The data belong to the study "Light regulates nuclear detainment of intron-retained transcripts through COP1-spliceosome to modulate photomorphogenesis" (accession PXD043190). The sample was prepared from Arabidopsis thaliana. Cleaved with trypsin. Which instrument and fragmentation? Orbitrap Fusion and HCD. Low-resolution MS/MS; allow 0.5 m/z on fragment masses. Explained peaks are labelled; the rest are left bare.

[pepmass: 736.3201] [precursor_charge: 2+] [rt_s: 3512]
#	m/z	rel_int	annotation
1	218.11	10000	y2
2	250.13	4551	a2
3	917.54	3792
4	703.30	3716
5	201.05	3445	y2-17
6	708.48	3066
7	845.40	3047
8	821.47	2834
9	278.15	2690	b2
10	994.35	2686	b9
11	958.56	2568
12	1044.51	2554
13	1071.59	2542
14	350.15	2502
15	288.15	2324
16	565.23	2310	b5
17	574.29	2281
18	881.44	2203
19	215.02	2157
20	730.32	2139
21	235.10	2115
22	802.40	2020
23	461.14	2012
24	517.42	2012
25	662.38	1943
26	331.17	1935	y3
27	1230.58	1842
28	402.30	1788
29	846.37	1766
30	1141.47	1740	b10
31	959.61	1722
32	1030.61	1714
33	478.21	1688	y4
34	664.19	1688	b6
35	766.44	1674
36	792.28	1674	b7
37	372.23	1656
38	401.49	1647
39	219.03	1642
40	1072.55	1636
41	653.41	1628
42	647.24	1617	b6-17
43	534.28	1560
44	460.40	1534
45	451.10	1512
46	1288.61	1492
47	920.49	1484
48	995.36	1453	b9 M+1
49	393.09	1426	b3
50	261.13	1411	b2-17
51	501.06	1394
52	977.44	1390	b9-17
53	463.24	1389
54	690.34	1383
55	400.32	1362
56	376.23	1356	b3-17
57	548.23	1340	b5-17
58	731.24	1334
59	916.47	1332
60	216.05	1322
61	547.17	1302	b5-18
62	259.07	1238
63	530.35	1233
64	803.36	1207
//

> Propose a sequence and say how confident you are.
NYDGDVQSDFLAQ (confidence 99%)

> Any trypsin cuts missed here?
No site was missed.

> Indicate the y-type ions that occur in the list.
y2, y3 and y4.

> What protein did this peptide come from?
Cytosolic isocitrate dehydrogenase [NADP] (CICDH, Q9SRZ6), residues 271 to 283; number of other genes with the same peptide: 4.

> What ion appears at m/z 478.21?
The ion at m/z 478.21 is y4, corresponding to the last 4 residues (FLAQ), charge 1+.